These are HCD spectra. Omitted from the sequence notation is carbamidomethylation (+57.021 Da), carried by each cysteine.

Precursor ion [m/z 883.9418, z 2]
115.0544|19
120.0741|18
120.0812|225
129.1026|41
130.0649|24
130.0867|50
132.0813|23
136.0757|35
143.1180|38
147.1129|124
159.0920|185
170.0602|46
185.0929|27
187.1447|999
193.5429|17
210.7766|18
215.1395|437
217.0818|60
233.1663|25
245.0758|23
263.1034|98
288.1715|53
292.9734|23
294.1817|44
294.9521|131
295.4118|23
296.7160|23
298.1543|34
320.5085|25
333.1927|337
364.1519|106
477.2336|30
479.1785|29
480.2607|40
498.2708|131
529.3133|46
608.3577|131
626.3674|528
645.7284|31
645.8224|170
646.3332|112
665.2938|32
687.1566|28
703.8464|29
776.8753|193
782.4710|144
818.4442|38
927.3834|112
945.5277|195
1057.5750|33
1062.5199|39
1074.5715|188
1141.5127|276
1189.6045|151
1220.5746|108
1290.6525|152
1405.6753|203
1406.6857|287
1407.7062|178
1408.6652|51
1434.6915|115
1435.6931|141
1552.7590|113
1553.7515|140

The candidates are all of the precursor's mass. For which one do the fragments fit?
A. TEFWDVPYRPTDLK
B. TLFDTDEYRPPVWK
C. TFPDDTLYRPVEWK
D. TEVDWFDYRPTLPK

B. In terms of matched b and y ions, the counts are 1 for A, 17 for B, 3 for C and 1 for D.

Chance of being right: 0.99
Marked peaks: 120.0812 [imm. F], 129.1026 [y1-H2O], 130.0867 [y1-NH3], 136.0757 [imm. Y], 147.1129 [y1], 159.0920 [imm. W], 187.1447 [a2], 215.1395 [b2], 217.0818 [internal DT], 245.0758 [internal DE], 263.1034 [internal FD], 294.1817 [internal PPV], 333.1927 [y2], 364.1519 [internal FDT], 477.2336 [b4], 479.1785 [internal FDTD], 480.2607 [internal PPVW], 529.3133 [y4], 626.3674 [y5], 645.8224 [y10(2+)], 776.8753 [y12(2+)], 782.4710 [y6], 945.5277 [y7], 1074.5715 [y8], 1141.5127 [b9], 1189.6045 [y9], 1220.5746 [b10-H2O], 1290.6525 [y10], 1405.6753 [y11], 1406.6857 [y11 M+1], 1434.6915 [b12], 1435.6931 [b12 M+1], 1552.7590 [y12], 1553.7515 [y12 M+1]